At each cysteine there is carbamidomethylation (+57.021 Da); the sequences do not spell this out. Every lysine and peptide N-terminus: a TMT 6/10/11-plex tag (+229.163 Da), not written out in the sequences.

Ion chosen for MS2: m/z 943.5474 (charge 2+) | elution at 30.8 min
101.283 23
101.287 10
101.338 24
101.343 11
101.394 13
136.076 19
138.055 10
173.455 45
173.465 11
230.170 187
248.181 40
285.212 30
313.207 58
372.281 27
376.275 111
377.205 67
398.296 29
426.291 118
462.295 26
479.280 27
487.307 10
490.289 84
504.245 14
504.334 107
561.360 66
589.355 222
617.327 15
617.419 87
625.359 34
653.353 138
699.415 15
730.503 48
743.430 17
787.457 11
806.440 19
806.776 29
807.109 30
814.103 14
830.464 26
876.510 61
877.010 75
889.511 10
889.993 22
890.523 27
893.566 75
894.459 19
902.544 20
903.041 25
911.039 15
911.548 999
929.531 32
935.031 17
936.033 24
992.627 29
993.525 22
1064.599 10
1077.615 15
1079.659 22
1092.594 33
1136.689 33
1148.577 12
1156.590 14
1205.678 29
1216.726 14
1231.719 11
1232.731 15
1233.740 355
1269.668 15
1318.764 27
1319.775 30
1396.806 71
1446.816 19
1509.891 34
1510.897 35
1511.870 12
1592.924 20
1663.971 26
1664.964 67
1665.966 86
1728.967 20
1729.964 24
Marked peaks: imm Y (136.076), tag ion (230.170), y_1 (376.275), b_1 (377.205), b_2-CH4SO (426.291), a_2 (462.295), y_2-NH3 (487.307), b_2 (490.289), int. PGSVY (504.245), y_2 (504.334), b_3-CH4SO (589.355), int. PGSVYL (617.327), y_3 (617.419), a_3 (625.359), b_3 (653.353), y_4 (730.503), b_5-CH4SO (743.430), b_6-CH4SO (830.464), y_5 (893.566), b_6 (894.459), prec-CH4SO 2+ (911.548), b_7-CH4SO (929.531), prec-NH3 2+ (935.031), y_6 (992.627), b_7 (993.525), y_7 (1079.659), b_8-CH4SO (1092.594), y_8 (1136.689), b_8 (1156.590), b_9-CH4SO (1205.678), y_9 (1233.740), b_9 (1269.668), b_10-CH4SO (1318.764), b_10-CH4SO isotope (1319.775), y_10 (1396.806), b_11-CH4SO (1446.816), y_11 (1509.891), y_11 isotope (1510.897)
Best hit: M[Oxidation]LYPGSVYLLQK
Probability: 0.99
PTMs: oxidation on M1
Error: +0.7 ppm
Intensity explained: 74%
Bonds covered: 11 of 11
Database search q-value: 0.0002
Organism: Homo sapiens
Precursor neutral mass: 1885.080 Da
Order not fixed by the main ion series: none

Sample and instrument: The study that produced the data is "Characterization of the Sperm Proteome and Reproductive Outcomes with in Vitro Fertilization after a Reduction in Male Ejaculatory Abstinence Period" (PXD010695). The sample originates from Homo sapiens. Experimental condition: material: sperm from semen; clinical group: normal. Digestion was done with trypsin. The mass spectrometer used was Orbitrap Fusion, with HCD as the fragmentation method.